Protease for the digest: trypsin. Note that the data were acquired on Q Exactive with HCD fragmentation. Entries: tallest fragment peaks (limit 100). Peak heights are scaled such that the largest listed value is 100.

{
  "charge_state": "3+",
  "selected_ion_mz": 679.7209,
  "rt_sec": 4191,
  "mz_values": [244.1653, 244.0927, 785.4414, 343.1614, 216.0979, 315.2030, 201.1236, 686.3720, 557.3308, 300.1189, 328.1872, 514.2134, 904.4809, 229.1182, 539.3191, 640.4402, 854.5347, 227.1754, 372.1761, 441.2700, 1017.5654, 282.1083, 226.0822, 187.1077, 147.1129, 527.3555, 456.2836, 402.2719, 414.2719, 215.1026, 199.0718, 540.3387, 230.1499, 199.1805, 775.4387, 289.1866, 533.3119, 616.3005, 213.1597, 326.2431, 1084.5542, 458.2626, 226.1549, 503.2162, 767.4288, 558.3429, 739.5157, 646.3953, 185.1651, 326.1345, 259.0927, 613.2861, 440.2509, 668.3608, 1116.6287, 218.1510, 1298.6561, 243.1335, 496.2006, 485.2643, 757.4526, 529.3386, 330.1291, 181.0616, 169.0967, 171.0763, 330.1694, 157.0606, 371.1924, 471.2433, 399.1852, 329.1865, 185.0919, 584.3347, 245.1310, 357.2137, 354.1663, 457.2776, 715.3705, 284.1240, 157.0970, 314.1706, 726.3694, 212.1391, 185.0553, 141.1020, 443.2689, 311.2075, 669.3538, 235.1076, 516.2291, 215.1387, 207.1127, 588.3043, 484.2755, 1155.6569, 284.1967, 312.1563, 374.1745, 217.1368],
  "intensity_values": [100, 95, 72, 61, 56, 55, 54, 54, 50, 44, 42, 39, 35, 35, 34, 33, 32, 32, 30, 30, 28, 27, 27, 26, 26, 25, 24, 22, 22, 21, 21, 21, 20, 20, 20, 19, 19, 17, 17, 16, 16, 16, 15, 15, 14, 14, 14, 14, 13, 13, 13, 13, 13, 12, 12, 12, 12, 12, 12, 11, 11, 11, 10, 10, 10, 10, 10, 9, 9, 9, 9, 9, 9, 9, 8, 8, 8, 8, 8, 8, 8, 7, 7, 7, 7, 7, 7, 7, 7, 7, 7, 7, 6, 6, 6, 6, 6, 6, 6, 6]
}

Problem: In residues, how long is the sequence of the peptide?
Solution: The peptide is 19 residues long.

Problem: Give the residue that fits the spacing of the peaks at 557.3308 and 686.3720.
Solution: Peak-to-peak difference 129.0412; matches glutamate (E), residue mass 129.0426.

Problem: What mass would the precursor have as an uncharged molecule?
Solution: Neutral mass: 2036.141 Da; formula: (m/z − 1.00728) × 3.

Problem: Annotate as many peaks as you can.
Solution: 147.1129 [y1] | 201.1236 [a2] | 226.1549 [y2-H2O] | 229.1182 [b2] | 244.1653 [y2] | 282.1083 [int. PSD-H2O] | 284.1967 [int. LVA] | 300.1189 [int. PSD] | 312.1563 [b3-H2O] | 314.1706 [int. VDV] | 315.2030 [y3] | 326.2431 [int. VIL] | 328.1872 [int. VEV] | 330.1291 [int. DVD] | 330.1694 [b3] | 357.2137 [int. KVE] | 399.1852 [int. VPSD] | 414.2719 [y4] | 440.2509 [b4-H2O] | 441.2700 [int. DVIL] | 456.2836 [int. KVEV] | 458.2626 [b4] | 485.2643 [b9++] | 514.2134 [int. PSDVD] | 527.3555 [y5] | 529.3386 [a5] | 539.3191 [b5-H2O] | 557.3308 [b5] | 613.2861 [int. PSDVDV] | 640.4402 [y6] | 668.3608 [b6-H2O] | 686.3720 [b6] | 739.5157 [y7] | 767.4288 [b7-H2O] | 785.4414 [b7] | 854.5347 [y8] | 1084.5542 [b10] | 1155.6569 [y11] | 1298.6561 [b12]

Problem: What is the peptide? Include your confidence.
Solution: DLTKVEVPSDVDVILVAPK
Certainty: almost certain
Apparently also in the isolation window: NEVIEEIMLAAK, 2+, precursor 680.36. Ions: 218.1510 [y2] | 244.0927 [b2] | 289.1866 [y3] | 343.1614 [b3] | 402.2719 [y4] | 533.3119 [y5] | 646.3953 [y6] | 775.4387 [y7] | 904.4809 [y8] | 1017.5654 [y9] | 1116.6287 [y10]